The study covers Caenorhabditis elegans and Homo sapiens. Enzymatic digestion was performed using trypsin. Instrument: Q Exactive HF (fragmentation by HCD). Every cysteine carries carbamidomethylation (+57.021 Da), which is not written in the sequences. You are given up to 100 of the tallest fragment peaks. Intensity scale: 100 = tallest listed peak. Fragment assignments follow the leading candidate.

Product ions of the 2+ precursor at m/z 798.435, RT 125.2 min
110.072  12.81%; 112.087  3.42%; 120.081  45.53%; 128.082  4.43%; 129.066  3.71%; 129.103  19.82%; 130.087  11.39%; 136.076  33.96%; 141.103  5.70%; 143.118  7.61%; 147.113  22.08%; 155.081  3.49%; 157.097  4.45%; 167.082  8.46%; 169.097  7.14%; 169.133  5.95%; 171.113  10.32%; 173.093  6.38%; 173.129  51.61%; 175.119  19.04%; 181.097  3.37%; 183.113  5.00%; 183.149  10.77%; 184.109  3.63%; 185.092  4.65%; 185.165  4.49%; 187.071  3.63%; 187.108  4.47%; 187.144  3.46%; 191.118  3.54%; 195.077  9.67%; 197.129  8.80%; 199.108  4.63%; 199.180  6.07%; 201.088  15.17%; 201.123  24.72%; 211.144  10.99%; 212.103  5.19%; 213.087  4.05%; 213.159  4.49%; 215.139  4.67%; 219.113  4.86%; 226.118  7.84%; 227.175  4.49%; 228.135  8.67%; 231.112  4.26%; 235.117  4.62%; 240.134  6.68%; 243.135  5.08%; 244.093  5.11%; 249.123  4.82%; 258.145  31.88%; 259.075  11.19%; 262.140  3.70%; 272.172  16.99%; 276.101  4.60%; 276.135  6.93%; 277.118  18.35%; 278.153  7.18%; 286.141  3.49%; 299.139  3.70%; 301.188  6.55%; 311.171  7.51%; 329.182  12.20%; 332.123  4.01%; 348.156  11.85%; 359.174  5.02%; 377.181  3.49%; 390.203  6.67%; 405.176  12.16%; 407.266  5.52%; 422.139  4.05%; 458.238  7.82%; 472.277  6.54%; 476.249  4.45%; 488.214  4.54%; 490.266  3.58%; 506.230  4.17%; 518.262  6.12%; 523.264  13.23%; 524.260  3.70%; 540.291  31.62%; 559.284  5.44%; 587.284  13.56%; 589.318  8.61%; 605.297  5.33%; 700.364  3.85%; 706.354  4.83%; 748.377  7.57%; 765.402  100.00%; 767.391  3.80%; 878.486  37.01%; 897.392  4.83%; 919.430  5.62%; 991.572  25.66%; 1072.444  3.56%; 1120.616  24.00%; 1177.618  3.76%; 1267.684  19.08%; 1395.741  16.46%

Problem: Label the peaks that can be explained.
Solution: immonium R-NH3 = 112.087, immonium F = 120.081, internal-GA = 129.066, internal-VG-CO = 129.103, internal-PG = 155.081, internal-VG = 157.097, a2 = 173.129, y1 = 175.119, b2-H2O = 183.113, internal-LP-CO = 183.149, internal-PN-CO = 184.109, internal-AF-CO = 191.118, internal-IL-CO = 199.180, b2 = 201.123, internal-LP = 211.144, internal-PN = 212.103, internal-EI-CO = 215.139, internal-AF = 219.113, internal-PQ = 226.118, internal-IL = 227.175, internal-VGA = 228.135, b3-H2O = 240.134, internal-EI = 243.135, internal-FE-CO = 249.123, b3 = 258.145, internal-GAF = 276.135, internal-FE = 277.118, a4 = 301.188, b4-H2O = 311.171, b4 = 329.182, internal-AFE = 348.156, internal-FEI = 390.203, internal-GAFE = 405.176, b5-H2O = 458.238, b5 = 476.249, y5-NH3 = 523.264, y5 = 540.291, b6-H2O = 587.284, b6 = 605.297, b7-H2O = 700.364, y7-NH3 = 748.377, y7 = 765.402, y8 = 878.486, y9 = 991.572, y10 = 1120.616, y11 = 1267.684, y13 = 1395.741

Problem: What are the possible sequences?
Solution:
- TVGAFEILPQPGPNR	99%

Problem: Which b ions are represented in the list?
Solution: b2, b3, b4, b5 and b6.